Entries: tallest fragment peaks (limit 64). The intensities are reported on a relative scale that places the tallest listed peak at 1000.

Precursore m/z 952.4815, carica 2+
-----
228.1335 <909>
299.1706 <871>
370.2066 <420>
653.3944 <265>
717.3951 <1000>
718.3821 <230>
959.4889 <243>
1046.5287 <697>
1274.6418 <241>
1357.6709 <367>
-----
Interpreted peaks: 717.3951 is y6, 959.4889 is y8, 1046.5287 is y9, 1274.6418 is y11, 228.1335 is b2, 299.1706 is b3, 370.2066 is b4, 653.3944 is y6-CH4SO, 1357.6709 is y12-CH4SO
Likeliest peptide: VQAAIM[Oxidation]DISQNPM[Oxidation]NIVK
How sure: fairly high
Other contenders: -
Modifications: oxidation on M6 and oxidation on M13
Elemental formula: C80H138N22O27S2
Monoisotopic mass: 1902.9543 Da
Precursor mass error: -3.1 ppm
Explained intensity: 96%
Cleavages seen: 7 of 16
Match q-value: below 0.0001
From protein: Protein TIC 40, chloroplastic (CHLRE_12g508000v5, A0A2K3D2S0)
Position in protein: 370-386
Taxon: Chlamydomonas reinhardtii
Precursor neutral mass: 1902.948 Da

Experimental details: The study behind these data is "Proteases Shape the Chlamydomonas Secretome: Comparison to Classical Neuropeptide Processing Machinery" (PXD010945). organism=Chlamydomonas reinhardtii. The protease used was trypsin. MS instrument: Orbitrap Fusion.